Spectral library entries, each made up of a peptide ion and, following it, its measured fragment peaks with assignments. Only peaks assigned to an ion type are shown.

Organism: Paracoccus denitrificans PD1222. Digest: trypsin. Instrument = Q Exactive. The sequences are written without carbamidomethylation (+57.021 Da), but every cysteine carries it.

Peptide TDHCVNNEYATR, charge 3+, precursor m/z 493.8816
102.056 24 imm E
110.072 25 imm H
133.043 7 imm C(cam)
136.076 47 imm Y
158.092 7 y1-NH3
173.093 2 internal AT
175.119 33 y1
226.083 3 internal NE-H2O
229.093 3 internal NN
244.093 2 internal NE
253.094 3 internal DH
259.140 12 y2-NH3
276.167 28 y2
298.098 3 internal HC
329.194 3 y3-H2O
330.177 4 y3-NH3
336.131 3 b3-H2O
347.204 100 y3
354.140 9 b3
364.148 2 b6++
412.653 4 b7-NH3++
421.166 3 b7++
477.175 3 b8-NH3++
486.178 4 a4
496.160 4 b4-H2O
510.268 96 y4
514.175 19 b4
613.236 15 b5
621.294 8 y5-H2O
639.309 17 y5
727.278 14 b6
753.348 7 y6
841.327 8 b7
970.374 3 b8
Posterior probability: 0.99